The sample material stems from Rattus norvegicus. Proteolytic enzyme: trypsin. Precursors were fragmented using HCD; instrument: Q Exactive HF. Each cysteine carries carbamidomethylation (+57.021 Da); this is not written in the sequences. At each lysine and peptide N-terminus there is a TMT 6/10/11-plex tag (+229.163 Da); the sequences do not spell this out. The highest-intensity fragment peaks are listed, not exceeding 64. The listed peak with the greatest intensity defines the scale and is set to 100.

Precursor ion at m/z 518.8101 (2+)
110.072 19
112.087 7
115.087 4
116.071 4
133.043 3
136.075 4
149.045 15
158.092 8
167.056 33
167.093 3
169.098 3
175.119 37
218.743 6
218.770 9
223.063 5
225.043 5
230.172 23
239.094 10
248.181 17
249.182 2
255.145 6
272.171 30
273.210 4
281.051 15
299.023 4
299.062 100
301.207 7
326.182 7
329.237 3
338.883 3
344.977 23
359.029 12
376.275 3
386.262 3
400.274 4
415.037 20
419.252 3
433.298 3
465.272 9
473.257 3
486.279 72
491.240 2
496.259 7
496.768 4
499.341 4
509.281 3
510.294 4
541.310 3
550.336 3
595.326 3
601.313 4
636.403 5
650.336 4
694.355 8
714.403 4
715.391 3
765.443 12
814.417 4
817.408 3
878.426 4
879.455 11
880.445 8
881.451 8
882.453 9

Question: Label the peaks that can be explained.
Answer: 175.119 (y1 +R), 272.171 (y2 +P), 301.207 (b1 +A), 400.274 (b2 +V), 499.341 (b3 +V), 636.403 (b4 +H), 765.443 (b5 +E), 158.092 (y1-NH3), 255.145 (y2-NH3), 273.210 (a1), 510.294 (parent-NH3++), 110.072 (immonium H), 112.087 (immonium R-NH3), 230.172 (tag ion)

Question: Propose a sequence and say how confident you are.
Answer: AVVHEPR
Probability: 95%